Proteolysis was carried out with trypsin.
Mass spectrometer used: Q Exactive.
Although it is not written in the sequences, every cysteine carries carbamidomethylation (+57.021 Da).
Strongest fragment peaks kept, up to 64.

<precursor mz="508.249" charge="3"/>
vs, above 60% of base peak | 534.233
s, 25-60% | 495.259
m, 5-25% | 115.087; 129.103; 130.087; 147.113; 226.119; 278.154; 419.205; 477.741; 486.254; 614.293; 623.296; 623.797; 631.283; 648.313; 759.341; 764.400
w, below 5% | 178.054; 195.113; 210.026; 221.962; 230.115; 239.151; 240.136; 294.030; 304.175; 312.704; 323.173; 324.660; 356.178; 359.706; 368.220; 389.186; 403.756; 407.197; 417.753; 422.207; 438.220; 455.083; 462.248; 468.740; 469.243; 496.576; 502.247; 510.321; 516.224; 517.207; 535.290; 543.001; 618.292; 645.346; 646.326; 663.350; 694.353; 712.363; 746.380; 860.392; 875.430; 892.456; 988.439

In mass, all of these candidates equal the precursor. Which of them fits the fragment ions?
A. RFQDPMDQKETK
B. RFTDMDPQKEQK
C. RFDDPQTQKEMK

C, sequence RFDDPQTQKEMK.

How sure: 0.99
Ions assigned:
y1+ 147.113
y2+ 278.154
y3+ 407.197
y4+ 535.290
y5+ 663.350
y6+ 764.400
y7+ 892.456
y8++ 495.259
b2+ 304.175
b3+ 419.205
b4+ 534.233
b5+ 631.283
b6+ 759.341
b7+ 860.392
b10++ 623.296
y1-H2O+ 129.103
y1-NH3+ 130.087
y3-H2O+ 389.186
y5-H2O+ 645.346
y5-NH3+ 646.326
y5-H2O++ 323.173
y6-H2O+ 746.380
y7-NH3+ 875.430
y7-NH3++ 438.220
y8-H2O++ 486.254
b4-H2O+ 516.224
b4-NH3+ 517.207
b10-H2O++ 614.293
prec-H2O+++ 502.247
int PQ 226.119
int QT 230.115
int PQTQKE 712.363
b10++ isotope 623.797